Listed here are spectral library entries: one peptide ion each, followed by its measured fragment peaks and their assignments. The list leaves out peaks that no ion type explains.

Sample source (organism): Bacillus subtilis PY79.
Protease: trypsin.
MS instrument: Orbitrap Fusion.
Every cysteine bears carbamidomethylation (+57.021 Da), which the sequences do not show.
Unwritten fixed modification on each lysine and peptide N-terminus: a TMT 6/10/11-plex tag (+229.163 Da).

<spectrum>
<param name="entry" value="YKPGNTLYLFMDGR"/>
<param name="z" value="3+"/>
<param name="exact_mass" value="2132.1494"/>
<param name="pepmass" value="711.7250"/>
<x>120.081 136.076 175.119 215.115 230.171 232.141 393.236 551.329 625.281 738.366 750.496 901.432 1018.615 1091.670 1119.663 1204.755 1232.748 1367.824 1383.684 1395.814 1508.901 2133.172</x>
<rel_int>138 182 117 78 683 1000 108 62 161 170 316 195 334 396 499 333 787 185 358 663 208 753</rel_int>
<assignment>"imm(F)" "imm(Y)" "y1" "y2-NH3" "whole tag" "y2" "b1" "b6-H2O(2+)" "y5" "y6" "b2" "y7" "b5" "a6" "b6" "a7" "b7" "a8" "y12" "b8" "b9" "p"</assignment>
</spectrum>
Confidence: 0.99

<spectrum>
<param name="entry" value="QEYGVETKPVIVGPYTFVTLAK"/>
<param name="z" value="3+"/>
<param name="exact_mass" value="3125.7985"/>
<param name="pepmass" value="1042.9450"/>
<x>155.082 230.171 330.236 358.230 376.278 447.316 459.279 487.274 560.401 650.338 661.449 707.362 760.520 778.434 806.431 907.590 935.474 1008.637 1036.532 1325.780 1365.787 1393.784 1490.838 1561.910 1589.905 1674.995 1702.990 1802.061 1859.080</x>
<rel_int>72 1000 97 156 391 248 67 257 174 142 291 168 151 68 142 73 202 77 133 169 201 648 162 705 753 205 528 168 200</rel_int>
<assignment>"internal GP" "whole tag" "a1" "b1" "y1" "y2" "a2" "b2" "y3" "b3" "y4" "b4" "y5" "a5" "b5" "y6" "b6" "y7" "b7" "y10" "a8" "b8" "b9" "a10" "b10" "a11" "b11" "b12" "b13"</assignment>
</spectrum>
Confidence: 0.99